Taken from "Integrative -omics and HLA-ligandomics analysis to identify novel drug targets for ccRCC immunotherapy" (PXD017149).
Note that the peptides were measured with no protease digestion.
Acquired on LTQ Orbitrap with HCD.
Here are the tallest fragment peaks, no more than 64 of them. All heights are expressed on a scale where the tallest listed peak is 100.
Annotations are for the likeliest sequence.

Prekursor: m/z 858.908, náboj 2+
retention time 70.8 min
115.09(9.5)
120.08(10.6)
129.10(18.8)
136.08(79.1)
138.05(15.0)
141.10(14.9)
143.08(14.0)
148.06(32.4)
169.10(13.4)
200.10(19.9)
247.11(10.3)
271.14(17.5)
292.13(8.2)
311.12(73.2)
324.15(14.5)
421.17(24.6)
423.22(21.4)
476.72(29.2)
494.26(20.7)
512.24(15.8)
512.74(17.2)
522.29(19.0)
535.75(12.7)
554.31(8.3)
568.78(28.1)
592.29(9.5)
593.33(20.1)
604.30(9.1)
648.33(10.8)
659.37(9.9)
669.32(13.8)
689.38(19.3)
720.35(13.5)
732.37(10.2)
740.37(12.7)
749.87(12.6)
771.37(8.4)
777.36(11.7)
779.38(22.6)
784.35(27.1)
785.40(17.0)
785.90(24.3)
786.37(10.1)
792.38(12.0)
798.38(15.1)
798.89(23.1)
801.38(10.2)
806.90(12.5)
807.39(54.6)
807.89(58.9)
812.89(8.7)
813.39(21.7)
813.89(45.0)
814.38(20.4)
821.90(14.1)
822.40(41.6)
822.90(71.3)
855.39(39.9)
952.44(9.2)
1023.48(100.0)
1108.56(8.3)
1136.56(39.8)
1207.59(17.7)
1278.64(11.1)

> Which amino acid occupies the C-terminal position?
Residue: glutamate (E).

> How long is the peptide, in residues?
16 residues in total.

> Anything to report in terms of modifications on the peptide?
Yes, it is modified: oxidation on M7.

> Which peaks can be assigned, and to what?
1023.48 → b10+
136.08 → imm Y
311.12 → y2+
855.39 → b8+
1136.56 → b11+
148.06 → y1+
421.17 → y3-H2O+
423.22 → PPEV internal
494.26 → b5+
593.33 → b6+
522.29 → PPEVV internal
1207.59 → b12+
271.14 → AAQ internal
141.10 → a2+
324.15 → PPE internal
669.32 → PPEVVM[+15.9949] internal
169.10 → b2+
740.37 → b7+
1278.64 → b13+
952.44 → b9+
1108.56 → a11+

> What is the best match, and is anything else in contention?
APPEVVM[+15.9949]DPALAAQYE 0.95

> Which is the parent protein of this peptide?
GTP-binding nuclear protein Ran (RAN, P62826), residues 183 to 198.